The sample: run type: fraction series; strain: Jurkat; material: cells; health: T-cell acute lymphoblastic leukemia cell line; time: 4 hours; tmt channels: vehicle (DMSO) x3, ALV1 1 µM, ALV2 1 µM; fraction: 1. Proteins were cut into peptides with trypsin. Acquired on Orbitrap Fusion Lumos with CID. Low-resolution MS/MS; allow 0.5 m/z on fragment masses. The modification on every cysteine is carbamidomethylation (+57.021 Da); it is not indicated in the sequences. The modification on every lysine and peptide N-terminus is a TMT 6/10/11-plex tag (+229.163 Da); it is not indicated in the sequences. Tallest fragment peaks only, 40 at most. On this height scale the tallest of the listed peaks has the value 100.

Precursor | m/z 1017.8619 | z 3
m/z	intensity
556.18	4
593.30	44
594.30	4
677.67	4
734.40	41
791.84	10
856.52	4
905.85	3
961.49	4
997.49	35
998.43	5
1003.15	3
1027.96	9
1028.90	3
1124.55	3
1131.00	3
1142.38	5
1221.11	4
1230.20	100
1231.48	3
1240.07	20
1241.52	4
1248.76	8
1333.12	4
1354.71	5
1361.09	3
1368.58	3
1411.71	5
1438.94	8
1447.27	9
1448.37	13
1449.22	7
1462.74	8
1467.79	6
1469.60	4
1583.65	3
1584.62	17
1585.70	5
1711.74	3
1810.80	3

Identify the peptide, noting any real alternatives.
TFDPTTSYVVEDLKPNTEYAFR
P(correct): 0.99

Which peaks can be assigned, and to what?
556.18 [y(4)], 593.30 [b(3)], 594.30 [b(3) isotope], 734.40 [y(10)++], 791.84 [y(11)++], 856.52 [y(12)++], 905.85 [y(13)++], 961.49 [b(7)-H2O], 997.49 [y(8)], 998.43 [y(8) isotope], 1027.96 [b(14)++ or y(15)-H2O++], 1131.00 [y(17)++], 1142.38 [b(8)], 1221.11 [y(19)-H2O++], 1230.20 [y(19)++], 1240.07 [b(18)-NH3++ or b(18)-H2O++], 1241.52 [b(9)], 1248.76 [b(18)++], 1354.71 [y(9)], 1361.09 [y(21)++], 1467.79 [y(10)], 1469.60 [b(11)], 1584.62 [b(12)], 1585.70 [b(12) isotope], 1711.74 [y(12)], 1810.80 [y(13)]

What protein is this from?
Receptor-type tyrosine-protein phosphatase S (PTPRS, Q13332), residues 572 to 593.

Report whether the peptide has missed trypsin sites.
No, none.